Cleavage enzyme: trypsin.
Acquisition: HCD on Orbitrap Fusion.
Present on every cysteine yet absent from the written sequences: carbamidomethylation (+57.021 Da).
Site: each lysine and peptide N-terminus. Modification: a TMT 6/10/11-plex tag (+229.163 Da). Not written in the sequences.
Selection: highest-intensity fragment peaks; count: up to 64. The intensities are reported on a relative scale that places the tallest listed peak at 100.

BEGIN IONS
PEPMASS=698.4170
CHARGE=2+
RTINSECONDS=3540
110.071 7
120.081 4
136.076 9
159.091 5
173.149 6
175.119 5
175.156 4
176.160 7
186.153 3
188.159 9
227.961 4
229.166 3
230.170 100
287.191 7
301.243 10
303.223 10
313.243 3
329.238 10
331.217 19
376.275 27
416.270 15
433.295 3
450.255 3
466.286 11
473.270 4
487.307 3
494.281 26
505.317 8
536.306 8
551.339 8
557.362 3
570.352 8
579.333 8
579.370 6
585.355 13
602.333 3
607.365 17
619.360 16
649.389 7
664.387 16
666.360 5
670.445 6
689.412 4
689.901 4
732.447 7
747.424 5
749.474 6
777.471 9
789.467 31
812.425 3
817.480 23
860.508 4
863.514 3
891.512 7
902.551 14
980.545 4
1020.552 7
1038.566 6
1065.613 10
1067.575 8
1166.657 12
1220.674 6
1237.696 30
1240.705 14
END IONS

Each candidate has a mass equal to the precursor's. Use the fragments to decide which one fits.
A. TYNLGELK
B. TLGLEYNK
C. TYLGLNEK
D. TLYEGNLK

C: TYLGLNEK. Matched fragment ions of the b and y series: 6 for A, 4 for B, 14 for C and 6 for D.

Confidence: almost certain, 99%
Identified fragments:
376.28,y1
505.32,y2
619.36,y3
732.45,y4
789.47,y5
902.55,y6
1065.61,y7
331.22,b1
494.28,b2
607.37,b3
664.39,b4
777.47,b5
891.51,b6
1020.55,b7
487.31,y2-H2O
602.33,y3-NH3
303.22,a1
466.29,a2
579.37,a3
749.47,a5
863.51,a6
689.41,precursor-H2O++
689.90,precursor-NH3++
136.08,imm(Y)
230.17,intact tag